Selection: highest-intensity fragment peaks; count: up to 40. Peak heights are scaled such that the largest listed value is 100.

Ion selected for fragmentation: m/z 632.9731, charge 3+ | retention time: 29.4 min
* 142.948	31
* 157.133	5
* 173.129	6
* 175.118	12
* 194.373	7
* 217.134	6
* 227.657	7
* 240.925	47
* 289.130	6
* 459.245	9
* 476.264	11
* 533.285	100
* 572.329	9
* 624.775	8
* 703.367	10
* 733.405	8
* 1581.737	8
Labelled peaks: [(157.133, "a2"), (175.118, "y1"), (289.130, "y2-NH3"), (459.245, "b4"), (476.264, "y4"), (533.285, "y5"), (572.329, "b5"), (703.367, "b6"), (733.405, "y7")]
Putative IDs: {"LAHHIMSSGDDTVGGLMR": "highly likely, 90%"}
Chemical formula: C78H129N25O26S2; Error: -0.4 ppm; Matched intensity: 59%; Bonds covered: 7 of 17; Protein's organism: Saccharomyces cerevisiae; Neutral mass: 1895.897 Da; Order not shown by the fragments: L1-H4, S7-D11, T12-V13, G15-M17

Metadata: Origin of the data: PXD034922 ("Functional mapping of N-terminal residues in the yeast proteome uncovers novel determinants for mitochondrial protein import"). The sample was prepared from Saccharomyces cerevisiae. Sample details: strain: BY4741; material: cells; genotype: ARD1-protein A tagged; treatment: bait Ard1p (NatA); extract: IgG affinity purification of translating ribosomes (sel-TRAP). Proteolysis: trypsin. Instrument: Q Exactive; fragmentation: HCD.